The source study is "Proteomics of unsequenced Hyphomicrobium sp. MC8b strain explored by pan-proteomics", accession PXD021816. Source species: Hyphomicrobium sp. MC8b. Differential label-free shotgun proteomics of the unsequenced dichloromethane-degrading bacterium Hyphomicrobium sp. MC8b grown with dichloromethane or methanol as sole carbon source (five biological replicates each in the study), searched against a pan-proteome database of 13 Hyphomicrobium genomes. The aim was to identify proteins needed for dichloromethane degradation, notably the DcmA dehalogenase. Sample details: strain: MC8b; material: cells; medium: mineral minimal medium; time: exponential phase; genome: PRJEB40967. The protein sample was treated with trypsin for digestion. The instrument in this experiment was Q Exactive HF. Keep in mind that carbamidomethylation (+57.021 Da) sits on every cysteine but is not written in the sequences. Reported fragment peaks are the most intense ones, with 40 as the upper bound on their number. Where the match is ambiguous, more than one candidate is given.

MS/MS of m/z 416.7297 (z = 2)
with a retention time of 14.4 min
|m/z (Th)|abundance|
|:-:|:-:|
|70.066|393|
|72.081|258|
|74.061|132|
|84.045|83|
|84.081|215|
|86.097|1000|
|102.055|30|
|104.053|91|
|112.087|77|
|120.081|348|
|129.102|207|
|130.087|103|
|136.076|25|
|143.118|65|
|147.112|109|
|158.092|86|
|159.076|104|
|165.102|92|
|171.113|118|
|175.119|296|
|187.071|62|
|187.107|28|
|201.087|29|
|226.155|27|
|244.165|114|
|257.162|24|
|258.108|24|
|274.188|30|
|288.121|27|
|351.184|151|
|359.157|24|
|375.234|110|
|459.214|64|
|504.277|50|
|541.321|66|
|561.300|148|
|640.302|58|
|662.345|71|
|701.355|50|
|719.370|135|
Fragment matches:
m/z 72.081: immonium V
m/z 74.061: immonium T
m/z 84.045: immonium E-H2O
m/z 86.097: immonium L/I
m/z 102.055: immonium E
m/z 112.087: immonium R-NH3
m/z 143.118: a2+
m/z 158.092: y1-NH3+
m/z 159.076: int(GT)
m/z 171.113: b2+
m/z 175.119: y1+
m/z 187.071: int(GE)
m/z 244.165: a3+
m/z 257.162: y2-NH3+
m/z 274.188: y2+
m/z 288.121: int(TGE)
m/z 351.184: y7-H2O++
m/z 375.234: y3+
m/z 504.277: y4+
m/z 561.300: y5+
m/z 662.345: y6+
m/z 701.355: y7-H2O+
m/z 719.370: y7+
Possible identities:
* LGTGETVR: 99%
Theoretical neutral mass: 831.4450 Da
Mass error: -0.2 ppm
Share of listed intensity explained: 63%
Order taken from the database: none